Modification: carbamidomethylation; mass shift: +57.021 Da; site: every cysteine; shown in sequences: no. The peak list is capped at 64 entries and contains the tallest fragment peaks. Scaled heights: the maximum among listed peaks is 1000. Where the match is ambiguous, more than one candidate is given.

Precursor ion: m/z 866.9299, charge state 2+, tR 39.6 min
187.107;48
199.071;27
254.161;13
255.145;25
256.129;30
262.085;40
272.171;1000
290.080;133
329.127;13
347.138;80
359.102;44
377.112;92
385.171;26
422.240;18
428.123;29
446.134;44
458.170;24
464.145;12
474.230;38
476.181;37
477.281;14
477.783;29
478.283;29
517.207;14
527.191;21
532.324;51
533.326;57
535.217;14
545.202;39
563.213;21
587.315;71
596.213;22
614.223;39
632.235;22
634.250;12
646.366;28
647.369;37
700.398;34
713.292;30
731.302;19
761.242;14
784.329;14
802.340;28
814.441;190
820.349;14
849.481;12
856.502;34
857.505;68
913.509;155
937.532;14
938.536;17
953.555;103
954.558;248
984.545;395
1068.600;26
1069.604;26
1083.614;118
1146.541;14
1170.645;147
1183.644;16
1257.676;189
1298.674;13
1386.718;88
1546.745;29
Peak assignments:
* 272.17 = y2
* 474.23 = y4
* 587.32 = y5
* 700.40 = y6
* 814.44 = y7
* 913.51 = y8
* 984.55 = y9
* 1083.61 = y10
* 1170.65 = y11
* 1257.68 = y12
* 1386.72 = y13
* 1546.75 = y14
* 187.11 = b2
* 347.14 = b3
* 476.18 = b4
* 563.21 = b5
* 820.35 = b8
* 1146.54 = b11
* 254.16 = y2-H2O
* 255.15 = y2-NH3
* 329.13 = b3-H2O
* 458.17 = b4-H2O
* 545.20 = b5-H2O
* 632.24 = b6-H2O
* 731.30 = b7-H2O
* 802.34 = b8-H2O
* 535.22 = a5
* 262.09 = int(CE-CO)
* 290.08 = int(CE)
* 359.10 = int(CES-H2O)
* 377.11 = int(CES)
* 464.15 = int(CESS)
Possible identities:
1. SVCESSVAVNILSDPR - 99%
Molecular formula: C71H121N21O27S | Theoretical neutral mass: 1731.8461 Da | Precursor error: -0.5 ppm | Share of listed intensity explained: 73% | Bond coverage: 12 of 15 | Taxon: Chaetomium thermophilum | Observed mass: 1731.845 Da | Residues whose order the peaks leave open: S1-V2, S13-D14, P15-R16
Probably co-isolated: GSSSDDNNPPINPFIR (2+), giving y4 532.32, y5 646.37, y7 856.50, y8 953.56

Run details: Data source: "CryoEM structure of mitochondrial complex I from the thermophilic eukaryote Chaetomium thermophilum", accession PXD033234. The sample comes from Thermochaetoides thermophila. Protease: trypsin. The peptide ions were fragmented by HCD; the mass spectrometer was Orbitrap Fusion Lumos.